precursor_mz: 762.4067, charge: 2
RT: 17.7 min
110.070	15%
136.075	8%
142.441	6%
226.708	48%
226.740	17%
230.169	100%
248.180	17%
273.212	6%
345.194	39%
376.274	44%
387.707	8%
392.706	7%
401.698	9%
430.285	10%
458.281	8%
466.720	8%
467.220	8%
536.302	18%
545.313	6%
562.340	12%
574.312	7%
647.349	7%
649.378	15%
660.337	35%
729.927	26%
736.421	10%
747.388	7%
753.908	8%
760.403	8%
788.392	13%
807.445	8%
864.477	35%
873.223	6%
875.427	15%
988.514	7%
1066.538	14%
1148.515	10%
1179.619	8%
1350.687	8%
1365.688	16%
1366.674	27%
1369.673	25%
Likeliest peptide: (tmt)-DLSDGASLC(cam)K(tmt) (99%)
Molecular formula: C58[13C]8H112N14[15N]2O22S
Theoretical neutral mass: 1522.8067 Da
Error: -5.1 ppm
Backbone bonds with an ion: 9 of 9
Observed mass: 1522.799 Da
Residues the ladder does not order: none
Marked peaks: intact tag 230.169 | b1 345.194 | y1 376.274 | a2 430.285 | b2 458.281 | y2 536.302 | b3 545.313 | y3 649.378 | b4 660.337 | y4 736.421 | precursor-NH3 2+ 753.908 | a6 760.403 | b6 788.392 | y5 807.445 | y6 864.477 | b7 875.427 | b8 988.514 | y8 1066.538 | y9 1179.619

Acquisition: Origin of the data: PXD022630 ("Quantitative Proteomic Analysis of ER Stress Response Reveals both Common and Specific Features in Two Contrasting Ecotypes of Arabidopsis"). Taxonomy: Arabidopsis thaliana. Experimental condition: material: whole seedlings. The digesting enzyme was trypsin. MS/MS on Q Exactive, fragmentation by HCD.